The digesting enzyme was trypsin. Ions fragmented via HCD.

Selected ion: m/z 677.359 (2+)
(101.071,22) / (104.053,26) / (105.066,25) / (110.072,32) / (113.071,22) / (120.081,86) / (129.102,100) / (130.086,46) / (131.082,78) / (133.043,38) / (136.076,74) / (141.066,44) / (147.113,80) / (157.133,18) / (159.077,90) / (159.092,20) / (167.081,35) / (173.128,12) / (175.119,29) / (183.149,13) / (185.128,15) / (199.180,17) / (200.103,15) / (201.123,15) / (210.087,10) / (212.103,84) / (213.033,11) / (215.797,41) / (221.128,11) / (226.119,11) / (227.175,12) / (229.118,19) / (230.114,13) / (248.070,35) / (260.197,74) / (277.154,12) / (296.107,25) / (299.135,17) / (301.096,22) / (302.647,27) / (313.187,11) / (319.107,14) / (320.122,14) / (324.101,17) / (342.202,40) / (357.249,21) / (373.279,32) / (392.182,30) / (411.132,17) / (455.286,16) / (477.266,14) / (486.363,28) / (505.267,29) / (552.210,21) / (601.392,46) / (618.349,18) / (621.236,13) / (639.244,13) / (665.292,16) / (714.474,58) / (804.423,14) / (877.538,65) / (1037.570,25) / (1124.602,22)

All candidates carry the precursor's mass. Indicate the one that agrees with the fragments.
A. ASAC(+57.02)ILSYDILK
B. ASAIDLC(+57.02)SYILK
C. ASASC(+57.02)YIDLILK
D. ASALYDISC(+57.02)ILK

C.

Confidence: 0.99
Peak identities:
129.102,y1-H2O
130.086,y1-NH3
131.082,a2
133.043,immonium C(cam)
136.076,immonium Y
141.066,b2-H2O
147.113,y1
159.077,b2
199.180,int LI-CO
201.123,int ID-CO
212.103,b3-H2O
227.175,int LI
229.118,int ID
230.114,b3
248.070,int SC(+57.02)
260.197,y2
277.154,int YI
296.107,int C(+57.02)Y-CO
299.135,b4-H2O
301.096,int ASC(+57.02)-H2O
319.107,int ASC(+57.02)
324.101,int C(+57.02)Y
342.202,int IDL
373.279,y3
392.182,int YID
411.132,int SC(+57.02)Y
455.286,int IDLI
486.363,y4
505.267,int YIDL
552.210,int C(+57.02)YID
601.392,y5
714.474,y6
877.538,y7
1037.570,y8
1124.602,y9